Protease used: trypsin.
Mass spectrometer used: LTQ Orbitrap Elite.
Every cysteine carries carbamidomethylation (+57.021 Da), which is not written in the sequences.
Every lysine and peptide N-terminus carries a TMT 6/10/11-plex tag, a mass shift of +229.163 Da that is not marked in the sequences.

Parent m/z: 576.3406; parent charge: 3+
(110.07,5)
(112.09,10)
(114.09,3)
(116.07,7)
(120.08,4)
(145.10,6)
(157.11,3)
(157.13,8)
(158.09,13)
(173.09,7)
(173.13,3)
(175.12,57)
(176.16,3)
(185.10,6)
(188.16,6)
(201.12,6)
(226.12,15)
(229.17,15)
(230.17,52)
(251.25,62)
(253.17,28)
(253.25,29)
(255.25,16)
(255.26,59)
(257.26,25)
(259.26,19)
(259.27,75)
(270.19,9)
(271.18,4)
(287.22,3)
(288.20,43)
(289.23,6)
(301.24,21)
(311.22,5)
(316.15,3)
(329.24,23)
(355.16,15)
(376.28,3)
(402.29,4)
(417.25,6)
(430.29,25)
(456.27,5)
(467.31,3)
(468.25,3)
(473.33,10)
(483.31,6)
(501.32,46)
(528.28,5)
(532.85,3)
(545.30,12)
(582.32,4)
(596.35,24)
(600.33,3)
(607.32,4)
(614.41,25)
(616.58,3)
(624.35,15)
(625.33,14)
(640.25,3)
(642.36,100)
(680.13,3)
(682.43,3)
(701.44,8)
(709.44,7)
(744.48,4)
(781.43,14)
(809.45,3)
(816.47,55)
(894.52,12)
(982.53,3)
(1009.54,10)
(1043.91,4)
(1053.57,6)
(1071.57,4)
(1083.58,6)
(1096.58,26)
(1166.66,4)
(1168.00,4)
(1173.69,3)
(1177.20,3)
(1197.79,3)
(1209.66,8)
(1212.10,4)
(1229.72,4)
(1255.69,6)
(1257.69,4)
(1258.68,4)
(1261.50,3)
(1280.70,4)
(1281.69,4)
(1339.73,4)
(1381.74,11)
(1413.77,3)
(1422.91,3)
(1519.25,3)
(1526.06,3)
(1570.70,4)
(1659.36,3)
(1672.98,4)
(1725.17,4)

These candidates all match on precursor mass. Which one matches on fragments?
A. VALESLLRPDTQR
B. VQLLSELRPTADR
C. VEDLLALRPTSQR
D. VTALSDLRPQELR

Answer D: VTALSDLRPQELR.

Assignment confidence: near certain
Assigned peaks: 112.09 imm(R-NH3), 145.10 internal TA-CO, 157.11 y1-H2O, 158.09 y1-NH3, 173.09 internal TA, 173.13 internal LS-CO, 175.12 y1, 201.12 internal LS, 226.12 internal PQ, 230.17 tag ion, 270.19 y2-H2O, 271.18 y2-NH3, 288.20 y2, 301.24 a1, 316.15 internal LSD, 329.24 b1, 355.16 internal PQE, 402.29 a2, 417.25 y3, 430.29 b2, 456.27 y7++, 468.25 internal PQEL, 473.33 a3, 483.31 b3-H2O, 501.32 b3, 528.28 y4-NH3, 545.30 y4, 614.41 b4, 624.35 y5-H2O, 625.33 y5-NH3, 642.36 y5, 701.44 b5, 781.43 y6-NH3, 816.47 b6, 894.52 y7-NH3, 1009.54 y8-NH3, 1096.58 y9-NH3, 1209.66 y10-NH3, 1280.70 y11-NH3, 1281.69 y11-NH3 iso1, 1381.74 y12-NH3